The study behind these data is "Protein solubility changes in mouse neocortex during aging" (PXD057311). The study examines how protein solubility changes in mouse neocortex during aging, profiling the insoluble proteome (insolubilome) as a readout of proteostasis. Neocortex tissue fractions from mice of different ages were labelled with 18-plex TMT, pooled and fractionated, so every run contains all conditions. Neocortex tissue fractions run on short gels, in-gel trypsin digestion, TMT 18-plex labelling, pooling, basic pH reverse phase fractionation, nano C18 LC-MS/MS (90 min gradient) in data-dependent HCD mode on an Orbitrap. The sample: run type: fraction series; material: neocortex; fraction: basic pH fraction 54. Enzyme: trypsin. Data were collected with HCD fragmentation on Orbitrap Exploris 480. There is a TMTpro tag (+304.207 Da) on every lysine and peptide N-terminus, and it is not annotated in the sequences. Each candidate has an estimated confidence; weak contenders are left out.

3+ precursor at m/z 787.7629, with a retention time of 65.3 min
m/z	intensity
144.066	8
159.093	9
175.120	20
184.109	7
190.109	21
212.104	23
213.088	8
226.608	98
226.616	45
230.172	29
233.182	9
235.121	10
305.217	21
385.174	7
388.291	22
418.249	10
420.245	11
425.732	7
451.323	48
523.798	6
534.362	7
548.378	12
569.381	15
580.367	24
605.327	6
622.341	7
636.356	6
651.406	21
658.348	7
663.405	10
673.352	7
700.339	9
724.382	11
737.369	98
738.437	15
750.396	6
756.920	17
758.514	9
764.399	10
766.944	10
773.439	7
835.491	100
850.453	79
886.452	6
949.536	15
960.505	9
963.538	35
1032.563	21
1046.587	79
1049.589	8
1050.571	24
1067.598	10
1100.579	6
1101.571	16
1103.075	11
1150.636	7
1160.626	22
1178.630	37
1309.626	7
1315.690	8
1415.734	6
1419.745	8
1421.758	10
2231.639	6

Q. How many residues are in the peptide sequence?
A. 16 residues.

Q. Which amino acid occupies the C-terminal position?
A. K = lysine.

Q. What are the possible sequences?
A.
#1 DTTDIISQHPNPSAEK [confident, 99%]

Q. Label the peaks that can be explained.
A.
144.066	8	none
159.093	9	none
175.120	20	none
184.109	7	int. PN-CO
190.109	21	none
212.104	23	int. PN
213.088	8	none
226.608	98	none
226.616	45	none
230.172	29	none
233.182	9	none
235.121	10	int. HP
305.217	21	whole tag
385.174	7	int. PSAE
388.291	22	none
418.249	10	y5^2
420.245	11	b1
425.732	7	none
451.323	48	y1
523.798	6	y7^2
534.362	7	none
548.378	12	none
569.381	15	none
580.367	24	y2
605.327	6	none
622.341	7	b3
636.356	6	none
651.406	21	y3
658.348	7	b9^2
663.405	10	none
673.352	7	none
700.339	9	none
724.382	11	none
737.369	98	b4
738.437	15	y4
750.396	6	none
756.920	17	none
758.514	9	none
764.399	10	none
766.944	10	none
773.439	7	none
835.491	100	y5
850.453	79	b5
886.452	6	none
949.536	15	y6
960.505	9	none
963.538	35	b6
1032.563	21	b7-H2O
1046.587	79	y7
1049.589	8	none
1050.571	24	b7
1067.598	10	none
1100.579	6	none
1101.571	16	none
1103.075	11	none
1150.636	7	a8
1160.626	22	b8-H2O
1178.630	37	b8
1309.626	7	none
1315.690	8	b9
1415.734	6	none
1419.745	8	none
1421.758	10	none
2231.639	6	none